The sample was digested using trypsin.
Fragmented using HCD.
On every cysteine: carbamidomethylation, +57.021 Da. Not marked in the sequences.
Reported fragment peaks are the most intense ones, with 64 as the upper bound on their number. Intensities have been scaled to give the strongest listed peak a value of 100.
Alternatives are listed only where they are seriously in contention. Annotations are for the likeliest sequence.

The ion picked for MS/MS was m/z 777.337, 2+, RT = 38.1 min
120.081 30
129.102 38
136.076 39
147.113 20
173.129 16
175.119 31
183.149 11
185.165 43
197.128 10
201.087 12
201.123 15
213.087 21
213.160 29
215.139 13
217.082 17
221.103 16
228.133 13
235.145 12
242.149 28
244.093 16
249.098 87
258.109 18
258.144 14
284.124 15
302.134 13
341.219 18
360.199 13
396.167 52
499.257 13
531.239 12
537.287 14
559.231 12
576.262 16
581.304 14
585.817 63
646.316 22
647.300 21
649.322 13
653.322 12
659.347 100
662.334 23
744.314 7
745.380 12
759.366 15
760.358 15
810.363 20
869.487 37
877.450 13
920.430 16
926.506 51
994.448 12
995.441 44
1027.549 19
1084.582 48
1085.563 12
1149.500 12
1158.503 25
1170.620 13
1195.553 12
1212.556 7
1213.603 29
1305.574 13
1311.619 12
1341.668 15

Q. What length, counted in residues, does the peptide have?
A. Length: 13 residues.

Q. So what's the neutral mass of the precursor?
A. The neutral mass is 1552.659 Da, from (m/z − 1.00728) × 2.

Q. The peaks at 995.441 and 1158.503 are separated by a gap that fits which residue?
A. The distance between the peaks is 163.062, which fits the residue mass of tyrosine (Y), 163.063.

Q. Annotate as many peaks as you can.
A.
ion	m/z
b2	249.098
b3	396.167
y9	995.441
Imm-Y	136.076
y1-H2O	129.102
Imm-F	120.081
y10	1158.503
y6	647.300
y1	147.113
y7	810.363
int AGE	258.109
a2	221.103
y5	576.262
y2-H2O	258.144
y11	1305.574
a4	531.239
b4	559.231
b6	744.314

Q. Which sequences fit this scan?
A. (pyro)-QHFYGQYAGENEK [99%]
Further peaks fit a co-eluting peptide: VIQEGTGPIPTTGQR, charge 2, m/z 777.42; its peaks: y1 175.119, b2 213.160, b3 341.219, y3 360.199, y6 659.347, y8 869.487, y9 926.506, y10 1027.549, y11 1084.582, y13 1341.668